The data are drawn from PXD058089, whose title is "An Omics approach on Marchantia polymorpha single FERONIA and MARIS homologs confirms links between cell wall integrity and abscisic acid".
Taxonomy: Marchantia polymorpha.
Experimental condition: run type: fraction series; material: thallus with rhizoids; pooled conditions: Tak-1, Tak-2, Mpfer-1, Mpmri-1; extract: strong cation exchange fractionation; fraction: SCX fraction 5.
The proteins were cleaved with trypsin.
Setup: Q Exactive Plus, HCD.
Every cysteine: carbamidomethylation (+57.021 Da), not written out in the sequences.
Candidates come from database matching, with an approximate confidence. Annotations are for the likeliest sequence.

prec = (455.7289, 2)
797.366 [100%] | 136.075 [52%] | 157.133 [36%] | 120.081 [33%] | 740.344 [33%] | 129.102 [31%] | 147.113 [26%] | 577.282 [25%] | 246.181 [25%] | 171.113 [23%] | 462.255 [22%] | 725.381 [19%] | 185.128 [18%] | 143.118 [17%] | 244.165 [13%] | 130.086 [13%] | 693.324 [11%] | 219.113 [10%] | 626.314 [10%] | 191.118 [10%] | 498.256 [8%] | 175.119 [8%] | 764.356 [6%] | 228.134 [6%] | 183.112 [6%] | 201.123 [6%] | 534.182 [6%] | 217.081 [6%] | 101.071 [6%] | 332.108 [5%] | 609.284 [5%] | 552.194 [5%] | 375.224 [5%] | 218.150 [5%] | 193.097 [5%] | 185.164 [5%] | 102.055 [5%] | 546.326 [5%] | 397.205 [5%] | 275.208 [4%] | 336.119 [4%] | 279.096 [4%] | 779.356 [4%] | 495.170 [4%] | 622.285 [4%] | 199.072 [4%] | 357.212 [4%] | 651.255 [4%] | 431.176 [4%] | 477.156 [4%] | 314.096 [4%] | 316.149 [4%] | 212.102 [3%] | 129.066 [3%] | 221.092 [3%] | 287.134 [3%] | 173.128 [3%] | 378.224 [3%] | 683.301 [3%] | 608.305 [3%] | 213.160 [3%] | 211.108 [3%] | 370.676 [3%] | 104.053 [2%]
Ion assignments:
m/z 147.113: y1+ +K
m/z 246.181: y2+ +V
m/z 375.224: y3+ +E
m/z 462.255: y4+ +S
m/z 577.282: y5+ +D
m/z 740.344: y6+ +Y
m/z 370.676: y6++
m/z 797.366: y7+ +G
m/z 171.113: b2+ +LG
m/z 129.102: y1-H2O+
m/z 130.086: y1-NH3+
m/z 357.212: y3-H2O+
m/z 779.356: y7-H2O+
m/z 143.118: a2+
m/z 193.097: int GY-CO
m/z 199.072: int SE-H2O
m/z 217.081: int SE
m/z 221.092: int GY
m/z 279.096: int YD
m/z 314.096: int DSE-H2O
m/z 316.149: int SEV
m/z 332.108: int DSE
m/z 336.119: int GYD
m/z 431.176: int DSEV
m/z 495.170: int YDSE
m/z 102.055: imm E
m/z 136.075: imm Y
Candidate peptides:
- LGYDSEVK (confidence 99%)
Chemical formula: C40H63N9O15
Calculated mass: 909.4444 Da
Mass error: -1.2 ppm
Share of listed intensity explained: 60%
Cleavages seen: 7 of 7
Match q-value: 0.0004
From protein: Uncharacterized protein (AXG93_638s1410, A0A176W6R4)
Location: 293-300
Protein's organism: Marchantia polymorpha
Neutral mass: 909.443 Da